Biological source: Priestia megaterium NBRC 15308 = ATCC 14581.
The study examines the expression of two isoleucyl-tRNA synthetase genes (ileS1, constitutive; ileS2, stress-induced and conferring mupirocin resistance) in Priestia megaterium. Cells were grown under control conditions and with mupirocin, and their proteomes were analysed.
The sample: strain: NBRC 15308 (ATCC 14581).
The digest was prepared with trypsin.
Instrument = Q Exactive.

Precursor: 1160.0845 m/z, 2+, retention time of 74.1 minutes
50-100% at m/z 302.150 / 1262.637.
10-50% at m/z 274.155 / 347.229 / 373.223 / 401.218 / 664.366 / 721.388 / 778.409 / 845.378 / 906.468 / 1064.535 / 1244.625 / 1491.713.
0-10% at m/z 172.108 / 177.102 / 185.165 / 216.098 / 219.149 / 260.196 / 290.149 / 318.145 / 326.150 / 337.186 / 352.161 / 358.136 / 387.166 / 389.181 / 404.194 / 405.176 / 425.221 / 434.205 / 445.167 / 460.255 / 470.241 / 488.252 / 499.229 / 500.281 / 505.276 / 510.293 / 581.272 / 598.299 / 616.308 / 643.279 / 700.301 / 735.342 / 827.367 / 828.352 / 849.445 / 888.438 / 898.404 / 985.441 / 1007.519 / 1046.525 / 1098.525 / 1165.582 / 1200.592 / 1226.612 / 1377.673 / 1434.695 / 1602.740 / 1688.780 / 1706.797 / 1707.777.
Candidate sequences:
  VIPGFVSQGGDPTGTGAGGPGYSIK 99%
Monoisotopic mass: 2318.1543 Da | Precursor error: +0.1 ppm | Bond coverage: 16 of 24 | Organism: Priestia megaterium | Precursor neutral mass: 2318.154 Da
Ions assigned:
- 260.20: y_2
- 347.23: y_3
- 510.29: y_4
- 664.37: y_6
- 721.39: y_7
- 778.41: y_8
- 849.45: y_9
- 906.47: y_10
- 1007.52: y_11
- 1064.54: y_12
- 1165.58: y_13
- 1262.64: y_14
- 1377.67: y_15
- 1434.70: y_16
- 1491.71: y_17
- 1706.80: y_19
- 1046.53: y_12-18
- 1244.63: y_14-18
- 1602.74: y_18-17
- 1688.78: y_19-18
- 185.17: a_2
- 216.10: internal SQ
- 302.15: internal PGF
- 318.15: internal PGY
- 358.14: internal QGGD
- 401.22: internal PGFV
- 405.18: internal PGYS
- 488.25: internal PGFVS
- 616.31: internal PGFVSQ